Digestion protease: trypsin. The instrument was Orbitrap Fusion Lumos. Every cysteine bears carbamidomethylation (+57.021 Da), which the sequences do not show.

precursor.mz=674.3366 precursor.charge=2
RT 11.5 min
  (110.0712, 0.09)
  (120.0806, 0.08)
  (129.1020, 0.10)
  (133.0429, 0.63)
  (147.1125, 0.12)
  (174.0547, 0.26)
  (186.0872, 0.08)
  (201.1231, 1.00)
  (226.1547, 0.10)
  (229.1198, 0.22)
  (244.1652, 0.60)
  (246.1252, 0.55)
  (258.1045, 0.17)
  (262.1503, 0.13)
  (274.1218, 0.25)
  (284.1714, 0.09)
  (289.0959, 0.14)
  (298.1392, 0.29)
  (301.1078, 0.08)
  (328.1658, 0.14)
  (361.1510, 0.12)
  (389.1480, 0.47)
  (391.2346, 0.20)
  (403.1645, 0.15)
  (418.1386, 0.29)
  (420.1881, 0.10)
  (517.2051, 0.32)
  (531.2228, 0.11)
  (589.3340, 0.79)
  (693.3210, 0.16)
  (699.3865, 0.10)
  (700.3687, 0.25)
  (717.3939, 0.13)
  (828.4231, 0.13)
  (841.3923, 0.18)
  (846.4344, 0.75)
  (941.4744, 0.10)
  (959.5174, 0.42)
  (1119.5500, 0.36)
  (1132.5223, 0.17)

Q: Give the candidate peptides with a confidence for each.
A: DICIEQPTFPK
Est. probability: 0.99
Competing matches: nothing close

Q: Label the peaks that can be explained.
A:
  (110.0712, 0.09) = ?
  (120.0806, 0.08) = F immonium
  (129.1020, 0.10) = y1-H2O+
  (133.0429, 0.63) = C(cam) immonium
  (147.1125, 0.12) = y1+
  (174.0547, 0.26) = ?
  (186.0872, 0.08) = ?
  (201.1231, 1.00) = a2+
  (226.1547, 0.10) = y2-H2O+
  (229.1198, 0.22) = b2+
  (244.1652, 0.60) = y2+
  (246.1252, 0.55) = int IC-CO
  (258.1045, 0.17) = ?
  (262.1503, 0.13) = ?
  (274.1218, 0.25) = int IC
  (284.1714, 0.09) = ?
  (289.0959, 0.14) = ?
  (298.1392, 0.29) = ?
  (301.1078, 0.08) = ?
  (328.1658, 0.14) = ?
  (361.1510, 0.12) = a3+
  (389.1480, 0.47) = b3+
  (391.2346, 0.20) = y3+
  (403.1645, 0.15) = int CIE
  (418.1386, 0.29) = ?
  (420.1881, 0.10) = ?
  (517.2051, 0.32) = ?
  (531.2228, 0.11) = int CIEQ
  (589.3340, 0.79) = y5+
  (693.3210, 0.16) = ?
  (699.3865, 0.10) = y6-H2O+
  (700.3687, 0.25) = y6-NH3+
  (717.3939, 0.13) = y6+
  (828.4231, 0.13) = y7-H2O+
  (841.3923, 0.18) = ?
  (846.4344, 0.75) = y7+
  (941.4744, 0.10) = ?
  (959.5174, 0.42) = y8+
  (1119.5500, 0.36) = y9+
  (1132.5223, 0.17) = ?

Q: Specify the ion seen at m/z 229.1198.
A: m/z 229.1198 = b2+; the first 2 residues (DI), charge 1+.

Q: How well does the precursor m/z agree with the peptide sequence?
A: The calculated m/z equals 674.3343; accordingly, the error equals +3.4 ppm.